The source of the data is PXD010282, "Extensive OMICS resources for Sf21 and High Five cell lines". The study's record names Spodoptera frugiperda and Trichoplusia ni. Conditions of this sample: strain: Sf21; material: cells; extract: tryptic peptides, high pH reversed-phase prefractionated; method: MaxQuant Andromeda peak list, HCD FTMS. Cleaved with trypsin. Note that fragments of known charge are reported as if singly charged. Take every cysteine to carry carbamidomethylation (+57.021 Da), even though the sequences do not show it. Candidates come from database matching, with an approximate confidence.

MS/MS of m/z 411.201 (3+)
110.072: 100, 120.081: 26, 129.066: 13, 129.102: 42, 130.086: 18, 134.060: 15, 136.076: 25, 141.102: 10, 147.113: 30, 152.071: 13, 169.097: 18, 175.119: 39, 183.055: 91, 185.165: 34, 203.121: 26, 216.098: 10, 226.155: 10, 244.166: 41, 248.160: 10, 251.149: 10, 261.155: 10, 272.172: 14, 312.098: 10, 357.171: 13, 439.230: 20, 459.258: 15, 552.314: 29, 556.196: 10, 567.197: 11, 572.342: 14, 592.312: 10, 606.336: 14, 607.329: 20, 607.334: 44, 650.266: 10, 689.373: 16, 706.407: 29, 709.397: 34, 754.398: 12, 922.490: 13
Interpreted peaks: 110.07 -> imm(H) | 120.08 -> imm(F) | 129.10 -> y1-H2O | 130.09 -> y1-NH3 | 147.11 -> y1 | 216.10 -> b2 | 226.16 -> y2-H2O | 244.17 -> y2 | 459.26 -> y4 | 572.34 -> y5 | 709.40 -> y6
Rank 1: SQCFHLSQPK (0.99)
Chemical formula: C53H82N16O16S
Calculated mass: 1230.5815 Da
Share of listed intensity explained: 37%
Bonds covered: 6 of 9
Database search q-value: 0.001
Measured neutral mass: 1230.581 Da